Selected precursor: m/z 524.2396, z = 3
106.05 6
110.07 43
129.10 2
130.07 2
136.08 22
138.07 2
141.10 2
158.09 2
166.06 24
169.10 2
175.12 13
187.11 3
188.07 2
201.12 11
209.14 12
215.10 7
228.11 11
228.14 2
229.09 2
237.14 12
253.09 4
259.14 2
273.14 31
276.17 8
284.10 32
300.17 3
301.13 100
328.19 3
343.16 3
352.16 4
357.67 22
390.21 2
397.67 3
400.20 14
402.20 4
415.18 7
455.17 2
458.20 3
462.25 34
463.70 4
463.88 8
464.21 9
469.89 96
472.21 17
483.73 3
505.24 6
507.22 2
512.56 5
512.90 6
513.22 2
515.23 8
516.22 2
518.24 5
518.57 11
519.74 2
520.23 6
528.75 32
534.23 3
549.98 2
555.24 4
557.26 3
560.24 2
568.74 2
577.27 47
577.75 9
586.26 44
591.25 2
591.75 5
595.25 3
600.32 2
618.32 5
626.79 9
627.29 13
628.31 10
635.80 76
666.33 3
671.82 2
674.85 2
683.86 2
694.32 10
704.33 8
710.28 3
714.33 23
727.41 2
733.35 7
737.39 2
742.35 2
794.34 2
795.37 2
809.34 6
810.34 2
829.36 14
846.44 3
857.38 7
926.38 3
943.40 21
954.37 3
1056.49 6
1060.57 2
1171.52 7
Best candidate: YHVDINDHDWTR [99%]
Chemical formula: C69H95N21O22
Calculated mass: 1569.6961 Da
Precursor error: +0.6 ppm
Matched intensity: 78%
Bonds covered: 11 of 11
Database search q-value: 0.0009
Precursor neutral mass: 1569.697 Da
Specificity: one end was not made by the enzyme
Order taken from the database: none
Fragment annotation:
ion	m/z
immonium H	110.07
immonium Y	136.08
y1-NH3+	158.09
y1+	175.12
int(VD-CO)	187.11
int(HV-CO)	209.14
int(VD)	215.10
int(IN)	228.14
int(HV)	237.14
int(DH)	253.09
y2-NH3+	259.14
a2+	273.14
y2+	276.17
b2+	301.13
int(VDI)	328.19
int(DIN)	343.16
int(HVD)	352.16
y5++	357.67
b3+	400.20
y6++	415.18
y3+	462.25
y7-NH3++	463.70
y11+++	469.89
y7++	472.21
b4+	515.23
parent-H2O+++	518.24
parent-NH3+++	518.57
y8-H2O++	519.74
y8-NH3++	520.23
y8++	528.75
b9++	555.24
y4+	577.27
y9-NH3++	577.75
y9++	586.26
y10-H2O++	626.79
y10-NH3++	627.29
b5+	628.31
y10++	635.80
y11++	704.33
y5+	714.33
b6+	742.35
y6+	829.36
b7+	857.38
y7-NH3+	926.38
y7+	943.40
y8+	1056.49
y9+	1171.52

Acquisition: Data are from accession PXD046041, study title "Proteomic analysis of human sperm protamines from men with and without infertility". Sample organism: Homo sapiens. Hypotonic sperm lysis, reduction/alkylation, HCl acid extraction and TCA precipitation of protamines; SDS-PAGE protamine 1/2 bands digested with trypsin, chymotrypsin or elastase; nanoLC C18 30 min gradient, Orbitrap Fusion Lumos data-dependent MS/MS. Proteins were digested with trypsin. The peptides were measured on Orbitrap Fusion Lumos.